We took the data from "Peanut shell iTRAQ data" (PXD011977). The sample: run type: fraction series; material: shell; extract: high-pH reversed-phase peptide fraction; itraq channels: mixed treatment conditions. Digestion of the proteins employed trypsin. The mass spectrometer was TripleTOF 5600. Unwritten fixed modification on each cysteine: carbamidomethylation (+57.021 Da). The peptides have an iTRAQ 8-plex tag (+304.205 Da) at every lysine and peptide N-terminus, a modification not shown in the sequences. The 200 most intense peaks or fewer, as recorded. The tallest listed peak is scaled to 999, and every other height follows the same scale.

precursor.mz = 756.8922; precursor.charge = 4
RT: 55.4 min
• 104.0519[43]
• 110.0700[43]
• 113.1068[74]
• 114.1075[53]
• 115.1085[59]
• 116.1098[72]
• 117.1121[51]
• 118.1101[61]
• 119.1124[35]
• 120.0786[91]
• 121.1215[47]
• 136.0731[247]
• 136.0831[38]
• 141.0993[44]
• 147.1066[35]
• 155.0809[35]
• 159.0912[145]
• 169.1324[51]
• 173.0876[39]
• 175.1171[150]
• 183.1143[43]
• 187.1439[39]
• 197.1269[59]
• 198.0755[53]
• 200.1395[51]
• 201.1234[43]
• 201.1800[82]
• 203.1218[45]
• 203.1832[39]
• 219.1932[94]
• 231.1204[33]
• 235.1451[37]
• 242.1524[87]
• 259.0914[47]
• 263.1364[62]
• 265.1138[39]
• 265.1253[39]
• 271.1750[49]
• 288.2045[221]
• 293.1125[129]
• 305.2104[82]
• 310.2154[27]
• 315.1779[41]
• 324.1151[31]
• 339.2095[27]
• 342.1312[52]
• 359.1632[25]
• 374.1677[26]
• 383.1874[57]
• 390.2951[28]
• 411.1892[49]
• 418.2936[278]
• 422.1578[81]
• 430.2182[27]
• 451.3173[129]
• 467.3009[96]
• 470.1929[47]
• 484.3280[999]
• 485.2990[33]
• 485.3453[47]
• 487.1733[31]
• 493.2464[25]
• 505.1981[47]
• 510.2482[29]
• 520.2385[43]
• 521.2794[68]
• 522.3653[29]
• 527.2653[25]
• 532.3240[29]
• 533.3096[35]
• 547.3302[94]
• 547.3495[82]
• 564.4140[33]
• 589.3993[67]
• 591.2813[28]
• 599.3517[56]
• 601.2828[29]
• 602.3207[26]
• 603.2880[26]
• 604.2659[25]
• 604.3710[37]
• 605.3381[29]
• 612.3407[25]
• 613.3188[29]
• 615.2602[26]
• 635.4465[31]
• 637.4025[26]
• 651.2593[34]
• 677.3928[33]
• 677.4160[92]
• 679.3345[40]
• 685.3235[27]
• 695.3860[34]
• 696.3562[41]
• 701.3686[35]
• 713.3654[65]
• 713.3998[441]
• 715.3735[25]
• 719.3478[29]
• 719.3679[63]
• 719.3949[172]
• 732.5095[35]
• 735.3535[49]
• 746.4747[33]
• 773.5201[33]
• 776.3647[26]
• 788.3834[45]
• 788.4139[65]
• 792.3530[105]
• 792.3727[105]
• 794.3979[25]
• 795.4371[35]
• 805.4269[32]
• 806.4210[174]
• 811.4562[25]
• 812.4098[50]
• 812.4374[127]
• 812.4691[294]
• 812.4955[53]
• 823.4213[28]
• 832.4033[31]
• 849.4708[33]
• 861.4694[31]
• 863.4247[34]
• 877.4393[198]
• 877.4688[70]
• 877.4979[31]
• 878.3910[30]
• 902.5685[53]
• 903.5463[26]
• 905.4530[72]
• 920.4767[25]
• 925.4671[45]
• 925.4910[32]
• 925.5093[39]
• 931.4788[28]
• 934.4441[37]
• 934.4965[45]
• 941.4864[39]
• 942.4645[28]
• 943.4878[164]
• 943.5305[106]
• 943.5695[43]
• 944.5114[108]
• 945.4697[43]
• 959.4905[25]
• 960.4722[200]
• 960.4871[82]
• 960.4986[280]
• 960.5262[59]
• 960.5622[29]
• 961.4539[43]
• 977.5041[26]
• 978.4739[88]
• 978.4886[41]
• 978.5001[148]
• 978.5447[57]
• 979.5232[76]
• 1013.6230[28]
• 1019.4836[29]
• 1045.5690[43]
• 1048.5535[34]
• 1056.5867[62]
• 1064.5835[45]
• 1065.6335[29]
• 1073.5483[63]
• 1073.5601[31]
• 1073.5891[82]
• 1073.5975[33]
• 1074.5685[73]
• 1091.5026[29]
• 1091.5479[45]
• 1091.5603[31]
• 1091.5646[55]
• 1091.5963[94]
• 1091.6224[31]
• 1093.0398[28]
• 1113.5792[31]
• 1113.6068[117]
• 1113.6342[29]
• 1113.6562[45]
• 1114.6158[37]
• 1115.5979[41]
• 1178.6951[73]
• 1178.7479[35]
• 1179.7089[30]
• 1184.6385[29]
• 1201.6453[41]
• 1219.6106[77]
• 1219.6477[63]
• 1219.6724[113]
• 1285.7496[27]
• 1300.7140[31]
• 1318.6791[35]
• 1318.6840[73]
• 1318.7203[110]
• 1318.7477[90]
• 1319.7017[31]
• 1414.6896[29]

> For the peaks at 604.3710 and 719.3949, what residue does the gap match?
Subtraction gives 115.0239, which matches the residue mass of aspartate (D) (115.0269).

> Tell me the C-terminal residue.
Arginine, i.e. R.

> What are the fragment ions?
175.1171 -> y1 +R, 288.2045 -> y2 +L, 484.3280 -> y4 +PV, 599.3517 -> y5 +D, 713.3998 -> y6 +N, 812.4691 -> y7 +V, 943.4878 -> y8 +M, 1056.5867 -> y9 +L, 1113.6068 -> y10 +G, 1184.6385 -> y11 +A, 1074.5685 -> y19(2+), 418.2936 -> b1 +L, 547.3302 -> b2 +E, 604.3710 -> b3 +G, 719.3949 -> b4 +D, 806.4210 -> b5 +S, 877.4688 -> b6 +A, 978.5001 -> b7 +T, 1091.5963 -> b8 +I, 1219.6477 -> b9 +Q, 1318.7203 -> b10 +V, 271.1750 -> y2-NH3, 467.3009 -> y4-NH3, 695.3860 -> y6-H2O, 696.3562 -> y6-NH3, 795.4371 -> y7-NH3, 925.4910 -> y8-H2O, 701.3686 -> b4-H2O, 788.4139 -> b5-H2O, 960.4986 -> b7-H2O, 1073.5891 -> b8-H2O, 1201.6453 -> b9-H2O, 1300.7140 -> b10-H2O, 390.2951 -> a1, 169.1324 -> int. PV-CO, 197.1269 -> int. PV, 242.1524 -> int. IQ, 259.0914 -> int. EE, 293.1125 -> int. YE, 310.2154 -> int. PVL, 422.1578 -> int. YEE, 520.2385 -> int. QVYE, 104.0519 -> M immonium, 136.0731 -> Y immonium, 305.2104 -> whole tag, 113.1068 -> reporter ion, 114.1075 -> reporter ion, 115.1085 -> reporter ion, 116.1098 -> reporter ion, 117.1121 -> reporter ion, 118.1101 -> reporter ion, 119.1124 -> reporter ion, 121.1215 -> reporter ion, 1114.6158 -> y10 iso1

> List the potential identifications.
{"LEGDSATIQVYEETAGLMVNDPVLR": "confident"}

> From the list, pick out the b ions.
b1, b2, b3, b4, b5, b6, b7, b8, b9 and b10.

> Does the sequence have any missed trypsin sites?
No site was missed.